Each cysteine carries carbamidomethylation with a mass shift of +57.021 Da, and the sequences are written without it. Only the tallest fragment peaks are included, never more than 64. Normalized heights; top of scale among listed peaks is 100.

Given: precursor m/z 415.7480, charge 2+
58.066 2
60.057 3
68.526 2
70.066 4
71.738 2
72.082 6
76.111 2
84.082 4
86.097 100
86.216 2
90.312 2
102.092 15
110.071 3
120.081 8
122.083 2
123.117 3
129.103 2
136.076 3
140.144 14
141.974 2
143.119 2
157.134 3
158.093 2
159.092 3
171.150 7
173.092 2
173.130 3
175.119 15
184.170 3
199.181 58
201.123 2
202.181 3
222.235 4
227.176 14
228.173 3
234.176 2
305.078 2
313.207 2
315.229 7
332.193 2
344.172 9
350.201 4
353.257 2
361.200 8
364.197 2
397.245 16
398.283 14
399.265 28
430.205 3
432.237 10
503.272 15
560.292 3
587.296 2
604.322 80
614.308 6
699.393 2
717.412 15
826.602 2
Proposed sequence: ILTAAWR (prob. 0.99)
PTMs: none | Calculated monoisotopic mass: 829.4810 Da | Precursor mass error: +0.5 ppm | Intensity explained: 68% | Backbone bonds with an ion: 6 of 6 | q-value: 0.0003 | Measured neutral mass: 829.481 Da | Stretches of unproven order: none
Annotation:
86.097  imm L/I
604.322  y5
199.181  a2
399.265  b4
503.272  y4
175.119  y1
717.412  y6
227.176  b2
432.237  y3
344.172  y2-NH3
361.200  y2
350.201  y6-H2O^2
159.092  imm W
699.393  y6-H2O
158.093  y1-NH3
173.092  TA internal
587.296  y5-NH3

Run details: Sample from Verticillium dahliae JR2. Conditions of this sample: strain: JR2; material: mycelium; medium: potato dextrose medium; time: 72 h growth; extract: GFP-Trap affinity pull-down. Proteolysis was carried out with trypsin. Measurements were performed with Q Exactive HF as the instrument. Fragment m/z values are singly charged equivalents where a charge could be assigned, and as recorded otherwise.